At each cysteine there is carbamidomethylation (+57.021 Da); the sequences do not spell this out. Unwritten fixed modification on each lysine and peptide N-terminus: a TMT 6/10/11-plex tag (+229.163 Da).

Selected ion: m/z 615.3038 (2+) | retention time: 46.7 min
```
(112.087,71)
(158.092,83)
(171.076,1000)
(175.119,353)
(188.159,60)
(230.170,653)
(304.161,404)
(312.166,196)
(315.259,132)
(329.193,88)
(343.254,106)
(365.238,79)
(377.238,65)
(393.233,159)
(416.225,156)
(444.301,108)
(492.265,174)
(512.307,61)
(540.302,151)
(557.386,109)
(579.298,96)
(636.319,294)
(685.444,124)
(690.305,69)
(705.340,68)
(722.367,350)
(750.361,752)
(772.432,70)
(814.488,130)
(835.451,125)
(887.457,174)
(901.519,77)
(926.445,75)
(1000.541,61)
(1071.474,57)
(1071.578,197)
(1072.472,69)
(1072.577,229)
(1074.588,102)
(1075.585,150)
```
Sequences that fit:
#1 YFPSSDER (confidence 0.98)
Mods: only the fixed ones
Calculated mass: 1228.5927 Da
Share of listed intensity explained: 29%
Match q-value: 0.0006
Order not shown by the fragments: P3-D6
Fragment annotation: 230.17: intact tag | 304.16: y2 | 175.12: y1 | 393.23: b1 | 540.30: b2 | 158.09: y1-NH3 | 365.24: a1 | 926.45: b6 | 112.09: Imm-R-NH3 | 690.31: y6 | 512.31: a2

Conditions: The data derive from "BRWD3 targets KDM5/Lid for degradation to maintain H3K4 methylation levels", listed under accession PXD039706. Organism(s): Drosophila melanogaster. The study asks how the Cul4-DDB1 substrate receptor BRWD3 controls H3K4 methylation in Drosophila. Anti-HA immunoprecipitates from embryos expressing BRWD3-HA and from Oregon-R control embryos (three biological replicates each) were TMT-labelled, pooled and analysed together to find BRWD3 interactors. 18-24 h embryos lysed in NP40 buffer; anti-HA magnetic bead IP; methanol/chloroform precipitation, trypsin digestion, TMT10plex labelling, pooled; MudPIT (C18/SCX) nanoLC-MS/MS with data-dependent HCD on Orbitrap. The sample: material: embryos; time: 18-24 h after egg laying; extract: anti-HA immunoprecipitation; mixed conditions: BRWD3-HA IP and Oregon-R control IP, 3 replicates each. Proteolysis: trypsin. Data were collected with HCD fragmentation on Orbitrap Fusion.